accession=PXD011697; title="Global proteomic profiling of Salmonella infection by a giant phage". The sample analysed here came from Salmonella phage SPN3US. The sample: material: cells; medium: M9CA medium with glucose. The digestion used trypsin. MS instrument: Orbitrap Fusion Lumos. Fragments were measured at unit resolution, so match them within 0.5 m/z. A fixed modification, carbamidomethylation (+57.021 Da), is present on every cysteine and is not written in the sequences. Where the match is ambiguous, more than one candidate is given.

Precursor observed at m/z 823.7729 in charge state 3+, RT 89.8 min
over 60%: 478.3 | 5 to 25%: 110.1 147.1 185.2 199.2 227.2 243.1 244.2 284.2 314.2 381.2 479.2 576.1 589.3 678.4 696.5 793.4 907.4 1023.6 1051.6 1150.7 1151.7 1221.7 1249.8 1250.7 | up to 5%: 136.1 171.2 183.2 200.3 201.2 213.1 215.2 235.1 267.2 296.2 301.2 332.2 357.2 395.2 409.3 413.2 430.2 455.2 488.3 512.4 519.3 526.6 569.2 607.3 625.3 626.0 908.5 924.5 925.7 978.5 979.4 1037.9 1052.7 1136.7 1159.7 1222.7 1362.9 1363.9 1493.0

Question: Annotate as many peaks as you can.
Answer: y1 = 147.1, y2 = 284.2, y3 = 381.2, y4 = 478.3, y5 = 607.3, y7 = 793.4, y8 = 907.4, y9 = 978.5, b2 = 227.2, b3 = 314.2, b6 = 696.5, b9 = 1051.6, b10 = 1150.7, b10²⁺ = 576.1, b11 = 1249.8, b11²⁺ = 625.3, b12 = 1362.9, y5-H2O = 589.3, b3-H2O = 296.2, b4-H2O = 409.3, a2 = 199.2, a5 = 512.4, a9 = 1023.6, immonium H = 110.1, y4 iso1 = 479.2, y8 iso1 = 908.5, b9 iso1 = 1052.7, b10 iso1 = 1151.7, b11 iso1 = 1250.7, b12 iso1 = 1363.9

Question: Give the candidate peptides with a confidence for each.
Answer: LISLLRPEEVVLEANDAEPPHQ (prob. 0.99)

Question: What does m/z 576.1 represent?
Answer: m/z 576.1 is assigned as b10²⁺, that is, the first 10 residues (LISLLRPEEV), charge 2+.